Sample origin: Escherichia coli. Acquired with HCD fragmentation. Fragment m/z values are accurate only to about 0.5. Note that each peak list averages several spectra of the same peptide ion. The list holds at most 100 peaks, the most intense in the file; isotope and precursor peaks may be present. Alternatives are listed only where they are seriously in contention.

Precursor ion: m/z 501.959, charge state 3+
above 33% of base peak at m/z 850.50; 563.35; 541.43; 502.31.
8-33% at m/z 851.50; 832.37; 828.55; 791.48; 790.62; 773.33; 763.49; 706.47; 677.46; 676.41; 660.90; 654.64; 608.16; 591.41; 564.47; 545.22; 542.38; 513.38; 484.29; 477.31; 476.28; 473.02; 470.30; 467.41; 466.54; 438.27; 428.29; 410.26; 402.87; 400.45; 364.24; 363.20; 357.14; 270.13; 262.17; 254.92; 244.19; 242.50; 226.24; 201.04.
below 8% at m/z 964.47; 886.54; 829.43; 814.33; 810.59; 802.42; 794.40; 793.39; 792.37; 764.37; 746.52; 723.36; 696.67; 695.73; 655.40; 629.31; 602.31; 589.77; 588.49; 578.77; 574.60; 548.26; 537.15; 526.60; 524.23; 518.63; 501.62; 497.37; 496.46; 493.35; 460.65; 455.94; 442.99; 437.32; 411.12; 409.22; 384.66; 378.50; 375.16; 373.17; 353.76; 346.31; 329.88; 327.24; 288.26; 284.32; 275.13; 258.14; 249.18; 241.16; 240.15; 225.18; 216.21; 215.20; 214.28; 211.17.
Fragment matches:
m/z 262.17: y_2
m/z 363.20: y_3
m/z 476.28: y_4
m/z 563.35: y_5
m/z 676.41: y_6
m/z 763.49: y_7
m/z 850.50: y_8
m/z 428.29: b_4
m/z 541.43: b_5
m/z 828.55: b_8
m/z 244.19: y_2-H2O
m/z 225.18: b_2-NH3
m/z 410.26: b_4-H2O
m/z 214.28: a_2
m/z 513.38: a_5
m/z 364.24: y_3 isotope
m/z 542.38: b_5 isotope
m/z 564.47: y_5 isotope
m/z 764.37: y_7 isotope
m/z 829.43: b_8 isotope
Call: KIDAIISSLSITDK (prob. 99%)
Mods: none
Formula: C66H118N16O23
Calculated mass: 1502.8556 Da
Intensity explained: 40%
Backbone bonds with an ion: 9 of 13
Source protein: Lysine/arginine/ornithine-binding periplasmic protein (argT, P09551)
Residues: 85-98
Residues whose order the peaks leave open: K1-A4, D13-K14